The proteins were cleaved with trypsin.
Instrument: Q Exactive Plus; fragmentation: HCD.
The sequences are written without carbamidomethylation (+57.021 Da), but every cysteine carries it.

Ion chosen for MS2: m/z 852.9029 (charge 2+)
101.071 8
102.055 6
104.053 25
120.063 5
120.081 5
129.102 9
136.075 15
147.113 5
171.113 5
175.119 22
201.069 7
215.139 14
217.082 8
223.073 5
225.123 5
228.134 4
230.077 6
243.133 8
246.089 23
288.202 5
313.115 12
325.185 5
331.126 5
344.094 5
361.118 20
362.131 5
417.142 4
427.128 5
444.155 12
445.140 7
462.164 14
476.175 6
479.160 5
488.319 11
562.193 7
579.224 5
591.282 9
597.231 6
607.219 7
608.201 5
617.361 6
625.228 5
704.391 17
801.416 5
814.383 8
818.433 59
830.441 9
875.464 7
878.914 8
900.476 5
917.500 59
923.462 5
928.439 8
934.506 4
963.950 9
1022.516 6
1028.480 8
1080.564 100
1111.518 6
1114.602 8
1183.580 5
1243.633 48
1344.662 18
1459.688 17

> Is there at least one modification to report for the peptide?
Nope.

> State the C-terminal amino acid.
Arginine (R).

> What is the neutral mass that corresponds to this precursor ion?
Subtract 1.00728 from the m/z and multiply the result by 2: 1703.791 Da.

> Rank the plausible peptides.
MNDTYYVNSETVLR - confident

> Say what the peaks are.
175.119 (y1), 288.202 (y2), 488.319 (y4), 617.361 (y5), 704.391 (y6), 818.433 (y7), 917.500 (y8), 1080.564 (y9), 1243.633 (y10), 1344.662 (y11), 1459.688 (y12), 246.089 (b2), 361.118 (b3), 462.164 (b4), 625.228 (b5), 801.416 (y7-NH3), 900.476 (y8-NH3), 344.094 (b3-NH3), 444.155 (b4-H2O), 445.140 (b4-NH3), 607.219 (b5-H2O), 608.201 (b5-NH3), 597.231 (a5), 217.082 (DT internal), 230.077 (ND internal), 313.115 (NDT-H2O internal), 331.126 (NDT internal), 102.055 (Imm-E), 104.053 (Imm-M), 136.075 (Imm-Y)

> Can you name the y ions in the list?
y1, y2, y4, y5, y6, y7, y8, y9, y10, y11 and y12.

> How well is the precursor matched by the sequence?
m/z (calc) = 852.8985; error = +5.1 ppm.

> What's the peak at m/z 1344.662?
The ion y11 gives the peak at m/z 1344.662; it corresponds to the last 11 residues (TYYVNSETVLR), charge 1+.